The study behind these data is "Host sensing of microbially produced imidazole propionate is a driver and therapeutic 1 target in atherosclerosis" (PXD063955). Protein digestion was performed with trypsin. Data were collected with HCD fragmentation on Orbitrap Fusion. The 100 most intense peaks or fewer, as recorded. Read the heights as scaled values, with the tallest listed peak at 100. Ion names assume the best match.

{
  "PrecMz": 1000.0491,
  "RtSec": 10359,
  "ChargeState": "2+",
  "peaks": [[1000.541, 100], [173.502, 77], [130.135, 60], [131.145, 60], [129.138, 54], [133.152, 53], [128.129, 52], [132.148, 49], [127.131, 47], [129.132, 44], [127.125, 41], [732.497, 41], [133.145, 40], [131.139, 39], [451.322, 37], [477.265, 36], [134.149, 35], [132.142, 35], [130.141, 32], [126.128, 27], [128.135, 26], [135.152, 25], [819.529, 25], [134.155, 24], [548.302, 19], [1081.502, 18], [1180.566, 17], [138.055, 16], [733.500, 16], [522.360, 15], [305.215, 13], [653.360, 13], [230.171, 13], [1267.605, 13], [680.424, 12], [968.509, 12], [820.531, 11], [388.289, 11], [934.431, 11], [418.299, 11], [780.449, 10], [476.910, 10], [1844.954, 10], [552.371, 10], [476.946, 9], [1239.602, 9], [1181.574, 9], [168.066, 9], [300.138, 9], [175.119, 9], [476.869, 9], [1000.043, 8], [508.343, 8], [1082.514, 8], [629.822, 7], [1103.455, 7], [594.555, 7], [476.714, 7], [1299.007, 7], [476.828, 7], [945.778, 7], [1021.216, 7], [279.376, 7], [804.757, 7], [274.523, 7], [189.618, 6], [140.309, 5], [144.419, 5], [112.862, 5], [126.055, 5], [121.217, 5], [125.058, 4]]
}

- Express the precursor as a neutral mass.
  Taking the proton mass 1.00728 off the m/z and then multiplying by 2 gives 1998.084 Da.

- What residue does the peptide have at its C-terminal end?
  Lysine (K)

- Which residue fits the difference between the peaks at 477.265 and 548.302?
  Between the peaks lies a gap of 71.037, matching alanine (A), for which the residue mass is 71.037.

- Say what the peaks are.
  y1 +K(+304.21) at 451.322, y2 +A at 522.360, y4 +PL at 732.497, y5 +S at 819.529, b2 +(+304.21)-GD at 477.265, b3 +A at 548.302, b6 +PEC(+57.02) at 934.431, b7 +F at 1081.502, b8 +V at 1180.566, b9 +S at 1267.605, a9 at 1239.602, p^2 at 1000.043, tag ion at 305.215, reporter ion at 126.128, reporter ion at 127.125, reporter ion at 127.131, reporter ion at 128.129, reporter ion at 128.135, reporter ion at 129.132, reporter ion at 129.138, reporter ion at 130.135, reporter ion at 130.141, reporter ion at 131.139, reporter ion at 131.145, reporter ion at 132.142, reporter ion at 132.148, reporter ion at 133.145, reporter ion at 133.152, reporter ion at 134.149, reporter ion at 134.155, reporter ion at 135.152, y4 isotope at 733.500, y5 isotope at 820.531, b7 isotope at 1082.514, b8 isotope at 1181.574

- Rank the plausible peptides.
  (+304.21)-GDAPEC(+57.02)FVSPLAK(+304.21)
Confidence: 99%

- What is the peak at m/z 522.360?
  m/z 522.360 = y2; the last 2 residues (AK), charge 1+.

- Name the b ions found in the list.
  b2, b3, b6, b7, b8 and b9.

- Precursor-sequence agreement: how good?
  By calculation the m/z is 1000.0443, which means an error of +4.8 ppm.

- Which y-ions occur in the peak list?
  y1, y2, y4 and y5.